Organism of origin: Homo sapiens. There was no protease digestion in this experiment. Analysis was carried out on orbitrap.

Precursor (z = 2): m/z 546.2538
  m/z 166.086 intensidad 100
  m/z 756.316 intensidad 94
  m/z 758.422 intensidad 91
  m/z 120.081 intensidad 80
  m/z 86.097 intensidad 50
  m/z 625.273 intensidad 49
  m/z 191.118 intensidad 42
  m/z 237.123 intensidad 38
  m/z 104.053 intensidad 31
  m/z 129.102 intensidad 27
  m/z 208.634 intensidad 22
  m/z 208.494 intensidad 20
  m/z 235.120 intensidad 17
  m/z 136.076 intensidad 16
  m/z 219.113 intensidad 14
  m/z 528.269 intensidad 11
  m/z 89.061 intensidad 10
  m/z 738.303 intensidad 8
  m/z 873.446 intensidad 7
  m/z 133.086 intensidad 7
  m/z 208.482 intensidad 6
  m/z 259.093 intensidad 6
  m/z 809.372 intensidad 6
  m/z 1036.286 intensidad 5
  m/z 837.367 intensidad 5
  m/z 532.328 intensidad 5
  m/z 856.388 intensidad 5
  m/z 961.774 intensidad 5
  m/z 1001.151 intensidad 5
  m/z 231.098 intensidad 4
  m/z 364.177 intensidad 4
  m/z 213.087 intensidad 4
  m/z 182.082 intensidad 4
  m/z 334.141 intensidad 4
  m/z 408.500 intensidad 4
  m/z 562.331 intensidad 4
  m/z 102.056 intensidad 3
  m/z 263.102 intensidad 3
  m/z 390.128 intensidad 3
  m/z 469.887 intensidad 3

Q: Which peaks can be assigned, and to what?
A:
mz,ion
166.086,y(1)
237.123,y(2)
235.120,b(2)
625.273,b(5)
756.316,b(6)
219.113,y(2)-H2O
364.177,b(3)-H2O
738.303,b(6)-H2O
837.367,b(7)-H2O
102.056,imm(E)
104.053,imm(M)
120.081,imm(F)

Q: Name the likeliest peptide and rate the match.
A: HPFENMVAF (prob. 99%)